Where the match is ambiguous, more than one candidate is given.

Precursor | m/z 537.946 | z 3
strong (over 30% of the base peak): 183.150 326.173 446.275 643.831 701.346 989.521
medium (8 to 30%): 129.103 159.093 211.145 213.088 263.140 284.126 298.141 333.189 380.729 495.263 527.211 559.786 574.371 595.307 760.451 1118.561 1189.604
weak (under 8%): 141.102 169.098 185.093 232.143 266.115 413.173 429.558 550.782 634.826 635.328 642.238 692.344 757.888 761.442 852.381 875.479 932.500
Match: PIDPAEGGDWKLTGR
Probability correct: 99%
Alternatives: n/a
Molecular formula: C71H110N20O23
Monoisotopic mass: 1610.8053 Da
Matched intensity: 92%
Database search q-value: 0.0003
Source protein: 3-methyl-2-oxobutanoate dehydrogenase subunit beta (C3Y92_16765, A0A4P6HNH4)
Measured neutral mass: 1610.816 Da
Specificity: one end was not made by the enzyme
Marked peaks: 141.102 is int. PA-CO | 159.093 is Imm-W | 169.098 is int. PA | 183.150 is a2 | 185.093 is int. DP-CO | 211.145 is b2 | 213.088 is int. DP | 232.143 is y2 | 284.126 is int. DPA | 298.141 is int. PAE | 326.173 is b3 | 333.189 is y3 | 380.729 is y6^2+ | 429.558 is y12^3+ | 446.275 is y4 | 495.263 is y9^2+ | 527.211 is int. PAEGGD | 550.782 is y10-H2O^2+ | 559.786 is y10^2+ | 574.371 is y5 | 595.307 is y11^2+ | 634.826 is y12-H2O^2+ | 635.328 is y12-H2O^2+ isotope | 643.831 is y12^2+ | 692.344 is y13-H2O^2+ | 701.346 is y13^2+ | 757.888 is y14^2+ | 760.451 is y6 | 852.381 is b9 | 875.479 is y7 | 932.500 is y8 | 989.521 is y9 | 1118.561 is y10 | 1189.604 is y11

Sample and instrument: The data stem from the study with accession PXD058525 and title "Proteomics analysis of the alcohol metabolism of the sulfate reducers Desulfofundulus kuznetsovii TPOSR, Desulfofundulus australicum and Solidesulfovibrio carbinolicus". Sample conditions: material: cells; genotype: wild type; treatment: electron donor: ethanol; dose: 20 mM; medium: sulfate basal medium with cobalt and vitamin B12; time: mid-exponential phase. Protein cleavage by trypsin. The peptide ions were fragmented by HCD; the mass spectrometer was Orbitrap Exploris 480.